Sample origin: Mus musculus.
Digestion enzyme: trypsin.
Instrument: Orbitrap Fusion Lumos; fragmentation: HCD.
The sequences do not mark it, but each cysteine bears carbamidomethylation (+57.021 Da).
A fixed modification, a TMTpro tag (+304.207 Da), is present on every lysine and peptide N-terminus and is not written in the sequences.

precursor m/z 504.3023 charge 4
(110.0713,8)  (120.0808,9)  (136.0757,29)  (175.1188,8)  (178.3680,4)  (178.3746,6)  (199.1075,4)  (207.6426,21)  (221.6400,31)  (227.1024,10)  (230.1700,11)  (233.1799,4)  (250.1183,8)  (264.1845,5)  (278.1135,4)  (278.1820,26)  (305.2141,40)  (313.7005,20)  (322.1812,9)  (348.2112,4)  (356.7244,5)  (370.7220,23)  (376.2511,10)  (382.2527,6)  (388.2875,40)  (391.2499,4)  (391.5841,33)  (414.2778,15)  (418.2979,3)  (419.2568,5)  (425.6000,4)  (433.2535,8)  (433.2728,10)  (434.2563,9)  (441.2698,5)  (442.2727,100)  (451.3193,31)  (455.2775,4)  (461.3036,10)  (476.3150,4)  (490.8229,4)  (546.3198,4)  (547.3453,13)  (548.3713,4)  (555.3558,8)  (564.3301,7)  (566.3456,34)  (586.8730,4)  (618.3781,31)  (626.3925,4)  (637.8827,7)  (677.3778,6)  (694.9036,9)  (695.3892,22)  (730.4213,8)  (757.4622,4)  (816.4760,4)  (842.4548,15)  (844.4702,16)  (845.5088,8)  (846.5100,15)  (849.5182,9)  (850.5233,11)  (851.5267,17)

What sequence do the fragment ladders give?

Converting the precursor at m/z 504.3023 (4+) to neutral mass gives 2013.180 Da.

y series, reading in from the C-terminus, initial value water plus a proton (19.018):
y1 451.3193: +432.3015 = K(+304.21)
y2 566.3456: +115.0263 = D
y3 695.3892: +129.0436 = E
y4 842.4548: +147.0656 = F
Step from the final y ion to the whole peptide (MH+): 1171.73 = a gap of unknown composition

b series, read from the N-terminus, beginning at a proton (1.007):
b1 442.2727: +441.2654 = H with the terminal +304.21
b2 555.3558: +113.0831 = L/I
b3 626.3925: +71.0367 = A

b 626.3925 plus y 842.4548 differs from the neutral mass plus two protons by 546.35 = a gap that could be K(+304.21) + N

Combined: HLA[gap 546.35]FEDK. These steps give only the mass of each gap. Leu and Ile weigh the same, so both are written L.

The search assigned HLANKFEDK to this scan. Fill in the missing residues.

Gap 546.35 -> NK(tmtpro) (546.345)
The whole peptide comes to 2013.183 Da, against 2013.180 measured.

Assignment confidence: 99%
Annotation:
  110.0713 immonium H
  120.0808 immonium F
  221.6400 b1++
  278.1820 b2++
  305.2141 tag ion
  313.7005 b3++
  370.7220 b4++
  391.5841 b5+++
  414.2778 a1+
  442.2727 b1+
  451.3193 y1+
  555.3558 b2+
  566.3456 y2+
  586.8730 b5++
  626.3925 b3+
  637.8827 y5++
  677.3778 y3-H2O+
  694.9036 y6++
  695.3892 y3+
  730.4213 y7++
  842.4548 y4+